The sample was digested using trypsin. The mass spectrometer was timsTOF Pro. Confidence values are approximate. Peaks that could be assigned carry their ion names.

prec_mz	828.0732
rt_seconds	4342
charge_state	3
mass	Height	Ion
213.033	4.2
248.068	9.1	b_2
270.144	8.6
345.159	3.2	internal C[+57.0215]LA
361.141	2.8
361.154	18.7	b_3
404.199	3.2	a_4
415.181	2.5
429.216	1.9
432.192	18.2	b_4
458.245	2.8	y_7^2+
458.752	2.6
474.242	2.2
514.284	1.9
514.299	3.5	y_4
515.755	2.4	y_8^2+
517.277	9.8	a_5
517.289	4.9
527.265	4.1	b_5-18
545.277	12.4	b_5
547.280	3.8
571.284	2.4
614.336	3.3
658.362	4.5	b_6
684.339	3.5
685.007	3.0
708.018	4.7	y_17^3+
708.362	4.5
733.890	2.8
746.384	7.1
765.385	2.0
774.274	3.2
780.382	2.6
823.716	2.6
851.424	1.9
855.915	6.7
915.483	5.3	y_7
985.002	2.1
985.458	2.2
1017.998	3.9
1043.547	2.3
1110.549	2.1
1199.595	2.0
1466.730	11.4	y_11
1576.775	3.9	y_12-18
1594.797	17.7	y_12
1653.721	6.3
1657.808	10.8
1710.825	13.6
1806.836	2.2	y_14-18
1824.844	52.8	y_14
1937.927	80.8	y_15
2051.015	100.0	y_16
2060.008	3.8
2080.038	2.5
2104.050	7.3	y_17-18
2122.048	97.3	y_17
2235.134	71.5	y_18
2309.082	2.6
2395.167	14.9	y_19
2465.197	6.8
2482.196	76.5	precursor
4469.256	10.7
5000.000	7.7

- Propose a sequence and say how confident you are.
  - SC[+57.0215]LALIDDQHIWDMNRPLER | 99%